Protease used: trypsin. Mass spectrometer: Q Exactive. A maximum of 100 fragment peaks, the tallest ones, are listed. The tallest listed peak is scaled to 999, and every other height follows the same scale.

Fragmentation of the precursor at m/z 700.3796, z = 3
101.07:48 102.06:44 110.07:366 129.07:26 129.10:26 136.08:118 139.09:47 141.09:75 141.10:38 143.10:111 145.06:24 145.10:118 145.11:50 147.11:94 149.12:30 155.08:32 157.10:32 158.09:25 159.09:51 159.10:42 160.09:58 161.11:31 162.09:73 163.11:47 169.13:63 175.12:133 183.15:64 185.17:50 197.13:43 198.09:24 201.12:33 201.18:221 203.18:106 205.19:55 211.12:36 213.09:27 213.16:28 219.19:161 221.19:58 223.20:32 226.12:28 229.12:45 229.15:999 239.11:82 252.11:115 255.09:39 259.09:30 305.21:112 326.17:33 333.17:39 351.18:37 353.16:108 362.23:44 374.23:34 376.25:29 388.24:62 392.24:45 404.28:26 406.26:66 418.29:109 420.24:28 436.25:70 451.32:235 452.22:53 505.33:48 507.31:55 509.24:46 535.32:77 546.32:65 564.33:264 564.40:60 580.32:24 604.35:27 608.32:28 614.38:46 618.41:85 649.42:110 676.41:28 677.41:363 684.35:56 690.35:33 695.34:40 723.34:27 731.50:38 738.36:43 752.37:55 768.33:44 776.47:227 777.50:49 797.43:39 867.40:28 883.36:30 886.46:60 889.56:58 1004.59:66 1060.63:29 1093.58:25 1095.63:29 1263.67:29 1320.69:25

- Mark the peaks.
  y2 229.15
b1 406.26
b2 507.31
b3 564.33
b4 677.41
b5 776.47
b6 889.56
b7 1004.59
b10 1263.67
b11 1320.69
b15(2+) 886.46
b3-H2O 546.32
a4 649.42
HNV internal 351.18
THN internal 353.16
VTHN internal 452.22
immonium H 110.07
cleaved tag 305.21

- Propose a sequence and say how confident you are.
  (itraq8)-TTGIVLDSGDGVTHNVPI
Match confidence: 99%
Lower-ranked matches: none close

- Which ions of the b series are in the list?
  b1, b2, b3, b4, b5, b6, b7, b10, b11 and b15.

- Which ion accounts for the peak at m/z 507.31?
  At m/z 507.31 the ion is b2, which denotes the first 2 residues (TT), charge 1+.